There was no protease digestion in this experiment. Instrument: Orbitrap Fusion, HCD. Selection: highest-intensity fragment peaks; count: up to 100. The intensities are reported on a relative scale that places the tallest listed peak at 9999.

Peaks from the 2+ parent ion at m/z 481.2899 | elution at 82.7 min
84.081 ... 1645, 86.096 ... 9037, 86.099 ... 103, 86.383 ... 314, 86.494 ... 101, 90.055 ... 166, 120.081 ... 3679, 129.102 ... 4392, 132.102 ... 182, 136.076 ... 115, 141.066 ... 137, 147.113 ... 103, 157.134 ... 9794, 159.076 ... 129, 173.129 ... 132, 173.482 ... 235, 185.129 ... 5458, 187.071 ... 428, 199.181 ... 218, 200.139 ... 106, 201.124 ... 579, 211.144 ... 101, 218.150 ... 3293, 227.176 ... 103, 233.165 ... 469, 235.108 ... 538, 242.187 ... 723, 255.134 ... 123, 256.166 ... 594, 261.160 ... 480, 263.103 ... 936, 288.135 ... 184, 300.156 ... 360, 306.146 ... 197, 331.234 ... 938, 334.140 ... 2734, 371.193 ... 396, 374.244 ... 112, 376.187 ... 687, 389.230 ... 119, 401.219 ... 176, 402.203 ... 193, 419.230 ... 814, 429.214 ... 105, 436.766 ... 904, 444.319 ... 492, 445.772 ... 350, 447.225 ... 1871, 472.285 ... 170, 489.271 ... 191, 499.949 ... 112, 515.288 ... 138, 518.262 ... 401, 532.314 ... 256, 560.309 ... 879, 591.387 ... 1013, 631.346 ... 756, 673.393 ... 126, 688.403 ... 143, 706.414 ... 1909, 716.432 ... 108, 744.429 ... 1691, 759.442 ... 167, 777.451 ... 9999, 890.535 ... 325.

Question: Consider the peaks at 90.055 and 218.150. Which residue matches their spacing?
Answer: They sit 128.095 apart, and that matches lysine (K) (residue mass 128.095).

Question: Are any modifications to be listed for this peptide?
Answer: No.

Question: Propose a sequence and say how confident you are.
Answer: LAADFLLKA
Estimated confidence: 0.95

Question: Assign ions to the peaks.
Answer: y1 at 90.055; y2 at 218.150; y3 at 331.234; y4 at 444.319; y5 at 591.387; y6 at 706.414; y7 at 777.451; y7(2+) at 389.230; b2 at 185.129; b3 at 256.166; b4 at 371.193; b5 at 518.262; b6 at 631.346; b7 at 744.429; b8(2+) at 436.766; y2-H2O at 200.139; y2-NH3 at 201.124; y6-H2O at 688.403; y7-H2O at 759.442; a2 at 157.134; a7 at 716.432; precursor-H2O(2+) at 472.285; internal AD-CO at 159.076; internal AD at 187.071; internal LL-CO at 199.181; internal LL at 227.176; internal FL-CO at 233.165; internal DF-CO at 235.108; internal LK at 242.187; internal FL at 261.160; internal DF at 263.103; internal ADF at 334.140; internal FLL at 374.244; internal DFL at 376.187; internal ADFL at 447.225; internal DFLL at 489.271; K-NH3 immonium at 84.081; L/I immonium at 86.096; F immonium at 120.081

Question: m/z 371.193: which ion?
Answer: It is b4 at m/z 371.193: the first 4 residues (LAAD), charge 1+.

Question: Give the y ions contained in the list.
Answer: y1, y2, y3, y4, y5, y6 and y7.

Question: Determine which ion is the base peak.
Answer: Ion: y7. m/z: 777.451. Corresponds to the last 7 residues (ADFLLKA), charge 1+.